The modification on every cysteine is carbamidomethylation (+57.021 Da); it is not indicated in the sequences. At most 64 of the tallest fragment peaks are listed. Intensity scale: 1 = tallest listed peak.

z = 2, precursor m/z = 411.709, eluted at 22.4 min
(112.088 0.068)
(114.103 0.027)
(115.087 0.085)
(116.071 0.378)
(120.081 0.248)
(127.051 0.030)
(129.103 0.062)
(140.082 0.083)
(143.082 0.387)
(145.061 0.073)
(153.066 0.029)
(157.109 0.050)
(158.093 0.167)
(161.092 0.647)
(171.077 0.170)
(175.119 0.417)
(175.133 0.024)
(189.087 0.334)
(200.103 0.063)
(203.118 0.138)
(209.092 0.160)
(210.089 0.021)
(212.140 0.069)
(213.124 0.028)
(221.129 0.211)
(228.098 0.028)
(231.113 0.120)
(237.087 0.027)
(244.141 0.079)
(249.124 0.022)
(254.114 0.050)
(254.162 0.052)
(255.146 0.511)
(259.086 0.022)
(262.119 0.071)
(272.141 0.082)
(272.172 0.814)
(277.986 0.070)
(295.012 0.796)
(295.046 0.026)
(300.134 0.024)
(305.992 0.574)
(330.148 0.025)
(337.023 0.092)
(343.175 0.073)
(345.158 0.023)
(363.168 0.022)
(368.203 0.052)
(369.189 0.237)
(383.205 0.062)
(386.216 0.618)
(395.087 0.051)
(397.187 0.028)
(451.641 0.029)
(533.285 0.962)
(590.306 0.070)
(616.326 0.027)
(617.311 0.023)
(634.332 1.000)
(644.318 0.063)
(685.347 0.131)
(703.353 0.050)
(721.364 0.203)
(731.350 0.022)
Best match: TSTFNPR
Match probability: 0.99
Other contenders: none in contention
Mods: none | Elemental formula: C35H55N11O12 | Monoisotopic mass: 821.4032 Da | Explained intensity: 64% | Bond coverage: 6 of 6 | Residues whose order the peaks leave open: none
Fragment assignments: y1 at 175.119; y2 at 272.172; y3 at 386.216; y4 at 533.285; y5 at 634.332; y6 at 721.364; b2 at 189.087; y1-H2O at 157.109; y1-NH3 at 158.093; y2-H2O at 254.162; y2-NH3 at 255.146; y3-H2O at 368.203; y3-NH3 at 369.189; y5-H2O at 616.326; y5-NH3 at 617.311; y6-H2O at 703.353; b2-H2O at 171.077; a2 at 161.092; int. TF-CO at 221.129; int. TF-H2O at 231.113; int. TF at 249.124; int. FN at 262.119; int. TFN-H2O at 345.158; int. TFN at 363.168; immonium R-NH3 at 112.088; immonium F at 120.081

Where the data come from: Sample origin: Homo sapiens. The protein sample was treated with trypsin for digestion. Spectra were acquired by HCD fragmentation.